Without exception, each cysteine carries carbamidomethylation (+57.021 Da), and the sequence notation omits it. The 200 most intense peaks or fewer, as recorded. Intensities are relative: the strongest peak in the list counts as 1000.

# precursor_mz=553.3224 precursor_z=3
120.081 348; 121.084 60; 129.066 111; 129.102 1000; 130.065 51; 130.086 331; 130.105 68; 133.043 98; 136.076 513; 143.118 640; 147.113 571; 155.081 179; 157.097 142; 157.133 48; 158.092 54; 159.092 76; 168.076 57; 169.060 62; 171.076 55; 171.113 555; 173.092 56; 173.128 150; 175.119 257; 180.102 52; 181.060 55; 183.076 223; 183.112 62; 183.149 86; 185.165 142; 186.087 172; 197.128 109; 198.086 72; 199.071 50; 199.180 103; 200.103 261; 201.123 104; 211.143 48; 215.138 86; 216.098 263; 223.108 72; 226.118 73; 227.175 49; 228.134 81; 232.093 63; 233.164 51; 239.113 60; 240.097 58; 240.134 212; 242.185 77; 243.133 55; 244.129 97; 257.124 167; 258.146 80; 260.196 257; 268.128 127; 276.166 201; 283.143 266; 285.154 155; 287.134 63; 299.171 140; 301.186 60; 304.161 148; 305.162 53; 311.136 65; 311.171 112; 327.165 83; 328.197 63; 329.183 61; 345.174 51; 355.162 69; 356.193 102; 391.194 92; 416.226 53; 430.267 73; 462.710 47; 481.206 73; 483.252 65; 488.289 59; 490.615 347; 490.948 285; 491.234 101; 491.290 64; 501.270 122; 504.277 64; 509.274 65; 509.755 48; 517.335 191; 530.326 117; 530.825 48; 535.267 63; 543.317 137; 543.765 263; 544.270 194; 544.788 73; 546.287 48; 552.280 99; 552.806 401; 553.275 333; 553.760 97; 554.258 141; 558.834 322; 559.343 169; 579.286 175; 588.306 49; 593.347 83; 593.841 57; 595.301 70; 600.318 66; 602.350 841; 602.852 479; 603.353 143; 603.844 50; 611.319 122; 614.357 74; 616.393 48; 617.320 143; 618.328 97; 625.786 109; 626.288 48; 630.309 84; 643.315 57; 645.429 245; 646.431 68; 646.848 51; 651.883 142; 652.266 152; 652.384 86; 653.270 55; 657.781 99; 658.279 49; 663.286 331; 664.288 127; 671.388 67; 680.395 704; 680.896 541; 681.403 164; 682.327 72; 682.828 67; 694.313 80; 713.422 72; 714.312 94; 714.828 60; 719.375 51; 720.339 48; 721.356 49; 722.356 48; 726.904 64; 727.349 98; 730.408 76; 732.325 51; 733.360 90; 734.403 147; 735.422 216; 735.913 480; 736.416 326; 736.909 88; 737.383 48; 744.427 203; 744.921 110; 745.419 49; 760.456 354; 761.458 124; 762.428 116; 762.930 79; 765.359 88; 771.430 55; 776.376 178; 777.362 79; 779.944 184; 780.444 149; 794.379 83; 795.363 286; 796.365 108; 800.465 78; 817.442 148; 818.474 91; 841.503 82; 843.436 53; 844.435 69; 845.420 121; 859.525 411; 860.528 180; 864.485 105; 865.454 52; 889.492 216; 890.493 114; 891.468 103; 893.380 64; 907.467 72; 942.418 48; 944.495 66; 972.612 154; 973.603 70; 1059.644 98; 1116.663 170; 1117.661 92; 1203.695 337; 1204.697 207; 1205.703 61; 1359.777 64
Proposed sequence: VAQGVSGSIVDKGTVLK (confidence 99%)
Theoretical neutral mass: 1656.9410 Da; Precursor error: +2.6 ppm; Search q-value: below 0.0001; Protein: Inosine-5'-monophosphate dehydrogenase (A0A7M7T9R4); Precursor neutral mass: 1656.945 Da
Annotated peaks: 147.11: y1 +K, 260.20: y2 +L, 517.34: y5 +GTV, 645.43: y6 +K, 760.46: y7 +D, 859.53: y8 +V, 430.27: y8++, 972.61: y9 +I, 1059.64: y10 +S, 530.33: y10++, 1116.66: y11 +G, 558.83: y11++, 1203.70: y12 +S, 602.35: y12++, 651.88: y13++ +V, 1359.78: y14 +G, 680.40: y14++, 744.43: y15++ +Q, 779.94: y16++ +A, 171.11: b2 +VA, 299.17: b3 +Q, 356.19: b4 +G, 129.10: y1-H2O, 130.09: y1-NH3, 242.19: y2-H2O, 593.35: y12-H2O++, 593.84: y12-NH3++, 671.39: y14-H2O++, 735.42: y15-H2O++, 735.91: y15-NH3++, 771.43: y16-NH3++, 143.12: a2, 328.20: a4, 157.10: internal GV, 158.09: internal QG-CO, 173.13: internal SI-CO, 183.11: internal SI-H2O, 186.09: internal QG, 200.10: internal AQ, 201.12: internal SI, 232.09: internal SGS, 240.13: internal GSI-H2O, 244.13: internal DK, 257.12: internal AQG, 258.15: internal GSI, 285.15: internal QGV, 130.11: y1-H2O 13C, 530.83: y10++ 13C, 602.85: y12++ 13C, 603.35: y12++ 13C2, 646.43: y6 13C, 652.38: y13++ 13C, 680.90: y14++ 13C, 681.40: y14++ 13C2, 736.42: y15-NH3++ 13C, 761.46: y7 13C, 780.44: y16++ 13C, 860.53: y8 13C, 1117.66: y11 13C, 1204.70: y12 13C, 1205.70: y12 13C2

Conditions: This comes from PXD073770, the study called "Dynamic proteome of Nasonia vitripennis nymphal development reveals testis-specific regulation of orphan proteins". In terms of species, the sample is from Nasonia vitripennis. Digest: trypsin. MS instrument: Q Exactive HF.